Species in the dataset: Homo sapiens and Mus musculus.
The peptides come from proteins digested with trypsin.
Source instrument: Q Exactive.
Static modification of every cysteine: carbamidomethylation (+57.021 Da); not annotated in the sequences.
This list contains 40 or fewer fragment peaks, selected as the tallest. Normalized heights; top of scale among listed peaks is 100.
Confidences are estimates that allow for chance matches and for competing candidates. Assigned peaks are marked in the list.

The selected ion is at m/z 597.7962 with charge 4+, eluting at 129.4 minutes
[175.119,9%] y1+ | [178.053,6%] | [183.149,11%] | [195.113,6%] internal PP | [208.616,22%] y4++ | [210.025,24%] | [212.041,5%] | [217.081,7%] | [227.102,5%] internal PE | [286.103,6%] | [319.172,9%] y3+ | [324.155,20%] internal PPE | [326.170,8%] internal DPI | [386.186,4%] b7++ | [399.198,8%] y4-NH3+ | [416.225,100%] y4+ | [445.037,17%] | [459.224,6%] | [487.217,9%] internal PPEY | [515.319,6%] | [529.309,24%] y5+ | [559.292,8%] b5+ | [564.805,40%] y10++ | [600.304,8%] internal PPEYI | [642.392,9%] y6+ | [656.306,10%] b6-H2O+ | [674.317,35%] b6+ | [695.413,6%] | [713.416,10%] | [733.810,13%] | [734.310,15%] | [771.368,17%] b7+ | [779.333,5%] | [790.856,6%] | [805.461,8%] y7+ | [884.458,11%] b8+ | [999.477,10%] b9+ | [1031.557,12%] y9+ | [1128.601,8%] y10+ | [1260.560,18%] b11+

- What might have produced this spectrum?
  * KGLEMDPIDCTPPEYILPGSR (almost certain, 99%)

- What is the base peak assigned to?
  Peak at m/z 416.225, assigned y4+: the last 4 residues (PGSR), charge 1+.

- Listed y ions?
  y1, y3, y4, y5, y6, y7, y9 and y10.

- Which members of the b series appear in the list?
  b5, b6, b7, b8, b9 and b11.

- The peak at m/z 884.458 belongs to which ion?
  What appears at m/z 884.458 is b8+, namely the first 8 residues (KGLEMDPI), charge 1+.